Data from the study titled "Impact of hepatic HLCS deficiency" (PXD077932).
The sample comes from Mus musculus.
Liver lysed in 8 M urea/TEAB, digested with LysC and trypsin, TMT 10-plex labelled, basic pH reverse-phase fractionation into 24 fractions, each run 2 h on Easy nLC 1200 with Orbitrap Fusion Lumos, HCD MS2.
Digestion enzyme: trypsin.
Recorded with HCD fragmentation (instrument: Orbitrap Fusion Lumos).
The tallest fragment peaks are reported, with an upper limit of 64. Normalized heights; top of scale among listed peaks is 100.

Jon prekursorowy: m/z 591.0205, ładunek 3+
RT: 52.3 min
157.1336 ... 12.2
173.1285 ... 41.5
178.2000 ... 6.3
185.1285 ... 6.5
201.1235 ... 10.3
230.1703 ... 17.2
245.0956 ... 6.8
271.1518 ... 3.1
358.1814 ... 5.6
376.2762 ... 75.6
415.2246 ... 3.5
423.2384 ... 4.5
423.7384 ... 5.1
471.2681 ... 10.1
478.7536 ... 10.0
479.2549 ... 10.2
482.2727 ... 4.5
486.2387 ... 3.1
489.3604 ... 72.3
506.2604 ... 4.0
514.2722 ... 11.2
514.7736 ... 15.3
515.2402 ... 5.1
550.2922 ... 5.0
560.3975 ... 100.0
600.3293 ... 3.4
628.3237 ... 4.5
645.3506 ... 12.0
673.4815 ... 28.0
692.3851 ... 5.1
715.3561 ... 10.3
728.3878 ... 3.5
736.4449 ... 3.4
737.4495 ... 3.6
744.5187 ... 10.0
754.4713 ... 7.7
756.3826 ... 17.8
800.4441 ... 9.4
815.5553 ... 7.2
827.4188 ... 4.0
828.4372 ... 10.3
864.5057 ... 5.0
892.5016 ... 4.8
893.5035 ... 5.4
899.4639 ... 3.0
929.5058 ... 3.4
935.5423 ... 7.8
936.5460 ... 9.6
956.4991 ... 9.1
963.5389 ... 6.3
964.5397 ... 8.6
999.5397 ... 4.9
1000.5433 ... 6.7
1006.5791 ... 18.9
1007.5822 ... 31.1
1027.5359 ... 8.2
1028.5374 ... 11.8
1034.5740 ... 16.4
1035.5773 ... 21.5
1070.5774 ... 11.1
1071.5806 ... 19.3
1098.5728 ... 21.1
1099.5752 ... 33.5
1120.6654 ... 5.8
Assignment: SINRPM[+15.9949]LQAAIALK[+229.1629]
Reliability: 98%
PTMs: oxidation on M6 and a TMT 6/10/11-plex tag on K14
Monoisotopic mass: 1770.0389 Da
Explained intensity: 65%
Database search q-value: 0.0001
From protein: Bifunctional epoxide hydrolase 2 (Ephx2, P34914)
Position in protein: 100-113
Protein's organism: Mus musculus
Measured neutral mass: 1770.040 Da
Residues whose order the peaks leave open: S1-I2, N3-R4, P5-M6
Marked peaks: 157.1336 [AI-CO internal], 173.1285 [a2+], 185.1285 [AI internal], 201.1235 [b2+], 230.1703 [whole tag], 245.0956 [PM[+15.9949] internal], 271.1518 [NR internal], 358.1814 [b6++], 376.2762 [y1+], 471.2681 [b4+], 478.7536 [b8++], 479.2549 [b8++ iso1], 486.2387 [PM[+15.9949]LQ internal], 489.3604 [y2+], 514.2722 [b9++], 515.2402 [NRPM[+15.9949] internal], 560.3975 [y3+], 673.4815 [y4+], 715.3561 [b6+], 744.5187 [y5+], 800.4441 [a7+], 815.5553 [y6+], 828.4372 [b7+], 892.5016 [b8-CH4SO+], 893.5035 [b8-CH4SO+ iso1], 956.4991 [b8+], 963.5389 [b9-CH4SO+], 999.5397 [a9+], 1027.5359 [b9+], 1034.5740 [b10-CH4SO+], 1070.5774 [a10+], 1098.5728 [b10+]